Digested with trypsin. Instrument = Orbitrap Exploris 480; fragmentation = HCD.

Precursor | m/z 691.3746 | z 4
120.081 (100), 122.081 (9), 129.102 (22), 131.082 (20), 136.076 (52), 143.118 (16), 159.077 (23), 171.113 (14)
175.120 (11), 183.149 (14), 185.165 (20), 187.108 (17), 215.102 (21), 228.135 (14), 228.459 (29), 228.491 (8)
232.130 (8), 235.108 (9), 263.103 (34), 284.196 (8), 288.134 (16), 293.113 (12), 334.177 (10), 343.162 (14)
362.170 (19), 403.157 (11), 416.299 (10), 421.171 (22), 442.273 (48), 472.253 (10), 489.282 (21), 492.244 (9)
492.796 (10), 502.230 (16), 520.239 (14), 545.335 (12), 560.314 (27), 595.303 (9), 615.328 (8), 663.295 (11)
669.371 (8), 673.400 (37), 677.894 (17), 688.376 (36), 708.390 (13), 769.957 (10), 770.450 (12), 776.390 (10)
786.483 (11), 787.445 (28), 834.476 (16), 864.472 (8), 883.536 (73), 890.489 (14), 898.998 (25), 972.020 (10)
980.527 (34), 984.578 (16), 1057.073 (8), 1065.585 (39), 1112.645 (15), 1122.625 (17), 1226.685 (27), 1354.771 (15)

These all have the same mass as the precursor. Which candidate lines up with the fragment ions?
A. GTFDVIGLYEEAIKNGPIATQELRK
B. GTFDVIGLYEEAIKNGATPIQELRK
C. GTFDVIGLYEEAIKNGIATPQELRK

GTFDVIGLYEEAIKNGATPIQELRK, labeled B. A count of matched b and y ions gives 15 for A, 20 for B and 16 for C.

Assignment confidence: confident, 99%
Assigned peaks: immonium F (120.081); y1-H2O (129.102); a2 (131.082); immonium Y (136.076); int(IG-CO) (143.118); b2 (159.077); int(IG) (171.113); int(DV-CO) (187.108); int(DV) (215.102); int(FD-CO) (235.108); int(FD) (263.103); int(IGL) (284.196); b3-H2O (288.134); int(YE) (293.113); int(GLY) (334.177); int(FDV) (362.170); b4-H2O (403.157); y3 (416.299); b4 (421.171); y7^2 (442.273); a5 (492.244); y8^2 (492.796); b5-H2O (502.230); b5 (520.239); y4 (545.335); y12-NH3^2 (669.371); y5 (673.400); y12^2 (677.894); y14^2 (769.957); y6 (786.483); y15^2 (834.476); y7 (883.536); y16-NH3^2 (890.489); y16^2 (898.998); y17-NH3^2 (972.020); y17^2 (980.527); y8 (984.578); y19-NH3^2 (1057.073); y19^2 (1065.585); y10 (1112.645); y11 (1226.685); y12 (1354.771)